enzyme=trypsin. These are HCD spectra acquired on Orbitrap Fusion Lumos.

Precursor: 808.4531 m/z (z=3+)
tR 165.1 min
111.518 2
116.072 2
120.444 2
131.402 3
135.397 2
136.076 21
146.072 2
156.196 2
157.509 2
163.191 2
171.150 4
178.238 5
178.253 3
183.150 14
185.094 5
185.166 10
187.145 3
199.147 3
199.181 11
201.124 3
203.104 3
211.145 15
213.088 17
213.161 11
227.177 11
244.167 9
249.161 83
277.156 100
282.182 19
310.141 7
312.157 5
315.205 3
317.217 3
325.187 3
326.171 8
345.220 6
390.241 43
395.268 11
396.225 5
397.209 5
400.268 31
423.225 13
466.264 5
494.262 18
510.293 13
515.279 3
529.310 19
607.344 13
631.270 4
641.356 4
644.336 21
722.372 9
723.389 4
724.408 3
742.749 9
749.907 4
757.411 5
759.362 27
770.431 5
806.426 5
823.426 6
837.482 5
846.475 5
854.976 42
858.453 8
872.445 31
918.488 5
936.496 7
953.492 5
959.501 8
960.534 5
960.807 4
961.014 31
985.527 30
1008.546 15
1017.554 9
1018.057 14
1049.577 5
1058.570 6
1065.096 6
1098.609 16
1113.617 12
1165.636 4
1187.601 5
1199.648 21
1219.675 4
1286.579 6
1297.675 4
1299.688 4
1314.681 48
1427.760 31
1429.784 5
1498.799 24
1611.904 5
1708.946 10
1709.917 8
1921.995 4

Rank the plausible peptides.
YIILPDPLALDTLLIDDEPRK, near certain, 99%

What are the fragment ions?
y3 +PRK (400.268), y4 +E (529.310), y5 +D (644.336), y6 +D (759.362), y7 +I (872.445), y8 +L (985.527), y9 +L (1098.609), y10 +T (1199.648), y11 +D (1314.681), y12 +L (1427.760), y13 +A (1498.799), y13²⁺ (749.907), y14 +L (1611.904), y15 +P (1708.946), y15²⁺ (854.976), y17²⁺ +PD (961.014), y18²⁺ +L (1017.554), b2 +YI (277.156), b3 +I (390.241), y11-NH3 (1297.675), y15-NH3²⁺ (846.475), y18-H2O²⁺ (1008.546), y19-H2O²⁺ (1065.096), a2 (249.161), internal-LP-CO (183.150), internal-II-CO (199.181), internal-LP (211.145), internal-PD (213.088), internal-II (227.177), internal-PLA (282.182), internal-PDP (310.141), internal-LPD (326.171), internal-DPLA (397.209), internal-LPDP (423.225), internal-PDPLA (494.262), internal-PLALD (510.293), internal-PDPLAL (607.344), Y immonium (136.076), y18²⁺ isotope (1018.057)
Probably mixed in: VIVTEIDPINALQAAM[Oxidation]EGYEVTTLEEAAPK [z=4] - b2 (213.161), y2 (244.167), y3 (315.205), y5 (515.279), y7 (757.411), b7 (770.431), y8 (858.453), y9 (959.501), y10 (1058.570), b11 (1165.636)